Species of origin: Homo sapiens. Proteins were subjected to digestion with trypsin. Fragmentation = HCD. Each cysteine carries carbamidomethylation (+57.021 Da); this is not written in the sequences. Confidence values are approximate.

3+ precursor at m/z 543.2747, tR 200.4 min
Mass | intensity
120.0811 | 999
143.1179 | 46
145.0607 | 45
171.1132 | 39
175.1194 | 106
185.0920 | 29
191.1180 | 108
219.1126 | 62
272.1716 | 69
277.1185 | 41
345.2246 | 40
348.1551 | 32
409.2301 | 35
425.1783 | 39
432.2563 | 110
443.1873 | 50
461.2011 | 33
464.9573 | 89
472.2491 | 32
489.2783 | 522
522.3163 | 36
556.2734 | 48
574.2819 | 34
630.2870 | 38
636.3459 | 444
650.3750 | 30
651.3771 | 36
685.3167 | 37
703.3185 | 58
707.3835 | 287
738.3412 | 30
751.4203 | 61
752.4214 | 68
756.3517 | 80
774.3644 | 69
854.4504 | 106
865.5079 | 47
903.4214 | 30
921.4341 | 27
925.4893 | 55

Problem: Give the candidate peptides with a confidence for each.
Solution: SGGTTGIEAFAFGSGLR [firm]

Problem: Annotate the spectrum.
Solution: 175.1194 y(1) +R | 345.2246 y(3) +GL | 432.2563 y(4) +S | 489.2783 y(5) +G | 636.3459 y(6) +F | 707.3835 y(7) +A | 854.4504 y(8) +F | 925.4893 y(9) +A | 145.0607 b(2) +SG | 461.2011 b(6) | 574.2819 b(7) +I | 703.3185 b(8) +E | 774.3644 b(9) +A | 921.4341 b(10) +F | 472.2491 y(5)-17 | 443.1873 b(6)-18 | 556.2734 b(7)-18 | 685.3167 b(8)-18 | 756.3517 b(9)-18 | 903.4214 b(10)-18 | 143.1179 internal-GI-28 | 171.1132 internal-GI | 191.1180 internal-AF-28 | 219.1126 internal-AF | 348.1551 internal-EAF | 120.0811 Imm-F